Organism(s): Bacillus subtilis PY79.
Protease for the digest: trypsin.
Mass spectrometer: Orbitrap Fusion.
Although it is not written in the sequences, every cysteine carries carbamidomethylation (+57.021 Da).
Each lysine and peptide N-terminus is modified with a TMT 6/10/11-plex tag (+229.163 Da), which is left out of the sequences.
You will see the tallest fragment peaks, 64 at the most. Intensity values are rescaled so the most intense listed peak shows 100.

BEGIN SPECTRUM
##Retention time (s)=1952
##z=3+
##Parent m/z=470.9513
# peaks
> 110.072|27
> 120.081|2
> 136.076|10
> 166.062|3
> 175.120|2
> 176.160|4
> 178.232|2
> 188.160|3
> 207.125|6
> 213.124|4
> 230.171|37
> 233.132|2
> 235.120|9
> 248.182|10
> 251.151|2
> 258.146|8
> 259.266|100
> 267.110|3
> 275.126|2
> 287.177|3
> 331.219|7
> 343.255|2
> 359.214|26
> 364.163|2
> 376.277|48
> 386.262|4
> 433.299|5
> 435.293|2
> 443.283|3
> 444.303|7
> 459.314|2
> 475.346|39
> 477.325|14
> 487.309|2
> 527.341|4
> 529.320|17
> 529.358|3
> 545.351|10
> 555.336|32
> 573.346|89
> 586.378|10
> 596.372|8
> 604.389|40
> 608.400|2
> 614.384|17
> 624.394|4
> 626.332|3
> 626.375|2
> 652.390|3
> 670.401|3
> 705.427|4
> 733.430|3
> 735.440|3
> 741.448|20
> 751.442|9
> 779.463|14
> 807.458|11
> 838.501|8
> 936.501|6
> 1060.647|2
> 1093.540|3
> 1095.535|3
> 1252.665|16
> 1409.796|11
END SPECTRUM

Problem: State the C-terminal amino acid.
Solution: Residue: lysine (K).

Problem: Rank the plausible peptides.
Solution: ELTPHEVK, probability 99%

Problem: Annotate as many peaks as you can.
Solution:
110.072,imm(H)
207.125,internal PH-CO
230.171,intact tag
235.120,internal PH
267.110,internal HE
331.219,a1
359.214,b1
364.163,internal PHE
376.277,y1
444.303,a2
475.346,y2
545.351,a3
555.336,b3-H2O
573.346,b3
586.378,y3-H2O
604.389,y3
652.390,b4-H2O
670.401,b4
741.448,y4
779.463,a5
807.458,b5
838.501,y5
936.501,b6

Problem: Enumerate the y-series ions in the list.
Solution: y1, y2, y3, y4 and y5.

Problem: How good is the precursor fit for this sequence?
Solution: The expected m/z is 470.9501, making the error +2.6 ppm.

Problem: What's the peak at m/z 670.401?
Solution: m/z 670.401 represents b4, namely the first 4 residues (ELTP), charge 1+.